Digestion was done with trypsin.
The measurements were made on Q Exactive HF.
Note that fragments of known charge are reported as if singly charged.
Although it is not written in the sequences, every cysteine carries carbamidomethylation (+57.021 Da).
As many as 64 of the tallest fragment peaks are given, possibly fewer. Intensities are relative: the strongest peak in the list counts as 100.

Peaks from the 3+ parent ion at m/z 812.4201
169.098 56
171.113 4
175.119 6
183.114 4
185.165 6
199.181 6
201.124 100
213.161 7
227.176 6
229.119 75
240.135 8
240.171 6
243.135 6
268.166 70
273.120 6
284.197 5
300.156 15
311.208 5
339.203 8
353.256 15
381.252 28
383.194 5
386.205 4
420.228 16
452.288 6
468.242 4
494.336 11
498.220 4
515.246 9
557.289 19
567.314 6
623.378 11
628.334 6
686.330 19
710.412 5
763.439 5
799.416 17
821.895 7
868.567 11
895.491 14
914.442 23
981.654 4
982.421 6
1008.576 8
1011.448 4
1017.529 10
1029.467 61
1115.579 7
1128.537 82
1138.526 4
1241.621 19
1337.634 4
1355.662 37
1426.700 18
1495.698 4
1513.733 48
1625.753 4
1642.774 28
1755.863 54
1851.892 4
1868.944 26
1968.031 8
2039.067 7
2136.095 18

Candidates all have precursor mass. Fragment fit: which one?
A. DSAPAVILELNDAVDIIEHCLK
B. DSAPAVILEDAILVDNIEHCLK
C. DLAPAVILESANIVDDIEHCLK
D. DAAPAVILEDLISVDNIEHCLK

(C)
Matched b and y ions stand at 5 for A, 4 for B, 22 for C and 4 for D.

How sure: high
Fragment assignments:
201.124 a2+
1128.537 y9+
229.119 b2+
268.166 internal-PAV
1029.467 y8+
169.098 internal-AP
1755.863 y15+
1513.733 y13+
1355.662 y11+
381.252 internal-PAVI
1642.774 y14+
1868.944 y16+
914.442 y7+
557.289 y4+
686.330 y5+
1241.621 y10+
1426.700 y12+
2136.095 y19+
799.416 y6+
420.228 y3+
300.156 b3+
494.336 internal-PAVIL
623.378 internal-PAVILE
1968.031 y17+
339.203 internal-APAV
240.135 internal-APA
213.161 internal-VI
2039.067 y18+
821.895 y14++
273.120 internal-SAN
243.135 internal-LE
185.165 internal-VI-CO
567.314 b6+
199.181 internal-IL-CO
227.176 internal-IL
284.197 internal-AVI
468.242 b5+
171.113 internal-AV
1011.448 y8-H2O+
386.205 internal-SANI
1625.753 y14-NH3+